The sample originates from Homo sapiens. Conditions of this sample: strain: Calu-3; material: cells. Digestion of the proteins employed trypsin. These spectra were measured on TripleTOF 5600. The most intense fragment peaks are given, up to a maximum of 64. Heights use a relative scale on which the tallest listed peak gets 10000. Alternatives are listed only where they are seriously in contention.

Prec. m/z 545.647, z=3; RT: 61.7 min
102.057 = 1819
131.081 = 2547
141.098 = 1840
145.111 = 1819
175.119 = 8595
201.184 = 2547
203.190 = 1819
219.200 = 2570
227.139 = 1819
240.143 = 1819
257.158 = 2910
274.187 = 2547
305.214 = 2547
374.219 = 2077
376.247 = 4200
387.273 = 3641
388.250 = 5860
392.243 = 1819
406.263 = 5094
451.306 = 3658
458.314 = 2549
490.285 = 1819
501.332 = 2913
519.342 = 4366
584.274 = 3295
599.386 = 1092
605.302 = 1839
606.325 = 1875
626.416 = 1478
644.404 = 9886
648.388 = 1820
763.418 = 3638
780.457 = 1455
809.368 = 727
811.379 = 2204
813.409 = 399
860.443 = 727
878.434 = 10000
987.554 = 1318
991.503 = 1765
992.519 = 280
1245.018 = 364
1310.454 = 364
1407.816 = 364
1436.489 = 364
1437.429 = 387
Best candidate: [iTRAQ8plex]-TIEDDLVSALVR
Certainty: 0.99
Also possible: none
Explained intensity: 56% | Bond coverage: 10 of 11 | From protein: Pseudouridylate synthase 1 homolog (PUS1, Q9Y606) | Protein's organism: Homo sapiens | Precursor neutral mass: 1633.919 Da | Stretches of unproven order: V7-S8
Ions assigned: imm. E 102.057, y1 175.119, y2-NH3 257.158, y2 274.187, tag ion 305.214, y3 387.273, b1 406.263, y4 458.314, b2-H2O 501.332, b2 519.342, y11-H2O²⁺ 606.325, y6 644.404, b3 648.388, b4 763.418, b5-H2O 860.443, b5 878.434, y9 987.554